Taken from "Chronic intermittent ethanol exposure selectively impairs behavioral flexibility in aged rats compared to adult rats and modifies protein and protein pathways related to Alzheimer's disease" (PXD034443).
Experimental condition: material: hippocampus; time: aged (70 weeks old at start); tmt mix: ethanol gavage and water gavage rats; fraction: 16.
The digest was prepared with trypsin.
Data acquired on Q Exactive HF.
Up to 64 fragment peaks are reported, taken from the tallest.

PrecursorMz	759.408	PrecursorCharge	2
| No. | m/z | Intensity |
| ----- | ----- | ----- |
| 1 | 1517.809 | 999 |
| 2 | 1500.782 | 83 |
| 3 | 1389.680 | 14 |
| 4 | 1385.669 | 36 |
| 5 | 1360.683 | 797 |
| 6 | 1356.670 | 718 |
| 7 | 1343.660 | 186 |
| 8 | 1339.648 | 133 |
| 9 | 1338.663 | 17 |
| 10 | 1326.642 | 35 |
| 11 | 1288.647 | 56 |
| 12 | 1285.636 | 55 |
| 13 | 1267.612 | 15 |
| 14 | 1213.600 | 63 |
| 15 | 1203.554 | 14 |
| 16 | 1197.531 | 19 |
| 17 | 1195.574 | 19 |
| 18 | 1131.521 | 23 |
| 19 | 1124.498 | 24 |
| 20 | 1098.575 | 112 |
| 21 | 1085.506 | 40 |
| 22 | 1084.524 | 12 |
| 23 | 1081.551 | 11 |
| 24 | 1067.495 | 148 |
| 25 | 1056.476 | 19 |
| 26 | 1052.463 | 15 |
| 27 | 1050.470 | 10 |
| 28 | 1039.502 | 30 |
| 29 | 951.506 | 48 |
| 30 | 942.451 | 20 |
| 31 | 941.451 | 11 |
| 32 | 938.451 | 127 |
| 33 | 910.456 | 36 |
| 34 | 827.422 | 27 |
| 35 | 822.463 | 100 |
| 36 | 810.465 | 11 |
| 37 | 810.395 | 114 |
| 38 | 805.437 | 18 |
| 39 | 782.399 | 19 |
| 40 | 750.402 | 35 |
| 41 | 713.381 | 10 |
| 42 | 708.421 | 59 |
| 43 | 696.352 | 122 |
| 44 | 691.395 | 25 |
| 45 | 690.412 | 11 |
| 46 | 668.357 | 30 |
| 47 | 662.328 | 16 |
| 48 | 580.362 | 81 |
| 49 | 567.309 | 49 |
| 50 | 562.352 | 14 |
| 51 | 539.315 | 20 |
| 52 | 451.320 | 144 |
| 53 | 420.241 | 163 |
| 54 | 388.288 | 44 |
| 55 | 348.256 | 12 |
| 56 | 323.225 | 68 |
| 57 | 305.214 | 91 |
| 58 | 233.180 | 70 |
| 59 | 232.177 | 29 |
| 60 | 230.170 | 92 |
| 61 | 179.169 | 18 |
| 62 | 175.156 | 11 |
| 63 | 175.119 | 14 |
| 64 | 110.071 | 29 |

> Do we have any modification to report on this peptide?
Yes, it has a TMTpro tag on the N-terminus and a TMTpro tag on K7.

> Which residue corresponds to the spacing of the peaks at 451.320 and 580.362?
The match is glutamate (E): gap 129.042, residue mass 129.043.

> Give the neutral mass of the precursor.
1516.801 Da = 2 × (m/z − 1.00728).

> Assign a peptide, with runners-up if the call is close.
[+304.2071]-DFENQEK[+304.2071] - 99%

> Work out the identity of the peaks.
305.214 -> whole tag, 420.241 -> b1, 451.320 -> y1, 539.315 -> a2, 562.352 -> y2-18, 567.309 -> b2, 580.362 -> y2, 668.357 -> a3, 690.412 -> y3-18, 691.395 -> y3-17, 696.352 -> b3, 708.421 -> y3, 750.402 -> precursor-18^2+, 782.399 -> a4, 805.437 -> y4-17, 810.395 -> b4, 822.463 -> y4, 910.456 -> a5, 938.451 -> b5, 951.506 -> y5, 1039.502 -> a6, 1050.470 -> b6-17, 1067.495 -> b6, 1081.551 -> y6-17, 1098.575 -> y6, 1517.809 -> precursor

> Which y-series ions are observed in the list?
y1, y2, y3, y4, y5 and y6.

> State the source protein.
Phospholipid phosphatase related 5 (Plppr5, A0A8I6B5V9), residues 96 to 102.

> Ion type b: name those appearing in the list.
b1, b2, b3, b4, b5 and b6.